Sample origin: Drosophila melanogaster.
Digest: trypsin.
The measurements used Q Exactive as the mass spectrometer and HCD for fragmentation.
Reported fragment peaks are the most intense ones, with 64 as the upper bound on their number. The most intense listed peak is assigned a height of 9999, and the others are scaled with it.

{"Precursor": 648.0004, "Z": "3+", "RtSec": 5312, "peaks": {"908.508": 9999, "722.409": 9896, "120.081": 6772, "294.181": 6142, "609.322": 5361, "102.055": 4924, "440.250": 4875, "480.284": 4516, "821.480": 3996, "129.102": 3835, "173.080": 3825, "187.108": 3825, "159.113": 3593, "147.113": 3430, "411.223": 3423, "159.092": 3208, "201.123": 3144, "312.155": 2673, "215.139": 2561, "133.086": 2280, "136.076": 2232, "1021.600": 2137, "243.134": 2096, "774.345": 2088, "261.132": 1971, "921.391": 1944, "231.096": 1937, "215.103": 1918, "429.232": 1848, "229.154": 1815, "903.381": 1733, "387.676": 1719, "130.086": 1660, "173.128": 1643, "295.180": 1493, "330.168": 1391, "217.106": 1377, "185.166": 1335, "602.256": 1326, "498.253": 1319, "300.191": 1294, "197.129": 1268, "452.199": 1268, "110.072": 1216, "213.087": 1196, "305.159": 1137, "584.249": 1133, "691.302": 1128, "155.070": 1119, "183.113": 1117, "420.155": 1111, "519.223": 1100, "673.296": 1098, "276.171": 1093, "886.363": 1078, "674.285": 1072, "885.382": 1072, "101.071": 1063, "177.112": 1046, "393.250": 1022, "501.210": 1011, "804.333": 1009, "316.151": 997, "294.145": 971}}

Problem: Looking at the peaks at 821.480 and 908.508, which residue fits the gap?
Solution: The spacing of 87.028 matches serine (S), whose residue mass is 87.032.

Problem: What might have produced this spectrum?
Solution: VGM(ox)NTTATEISVIESVFK - 99%

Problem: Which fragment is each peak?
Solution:
imm(E)	102.055
imm(F)	120.081
a2	129.102
y1-NH3	130.086
y1	147.113
internal-SV-CO	159.113
internal-IS-CO	173.128
internal-IS-H2O	183.113
internal-SV	187.108
y3(2+)	197.129
internal-IS	201.123
internal-TE-H2O	213.087
internal-EI-CO	215.139
internal-TE	231.096
internal-EI	243.134
y2-H2O	276.171
y2	294.181
internal-ISV	300.191
internal-EIS-H2O	312.155
internal-ESV	316.151
internal-EIS	330.168
y3	393.250
internal-GM(ox)NT	420.155
internal-EISV	429.232
y4	480.284
b5-H2O	501.210
b5	519.223
b6-H2O	602.256
y5	609.322
b7-H2O	673.296
b7-NH3	674.285
b7	691.302
y6	722.409
b8-H2O	774.345
y7	821.480
b9-H2O	903.381
y8	908.508
b9	921.391
y9	1021.600

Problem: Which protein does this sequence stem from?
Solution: Eukaryotic translation initiation factor 6 (eIF6, P56538), residues 206 to 223.

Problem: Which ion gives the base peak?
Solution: It is y8 at m/z 908.508: the last 8 residues (SVIESVFK), charge 1+.

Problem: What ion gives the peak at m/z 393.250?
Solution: m/z 393.250 represents y3, namely the last 3 residues (VFK), charge 1+.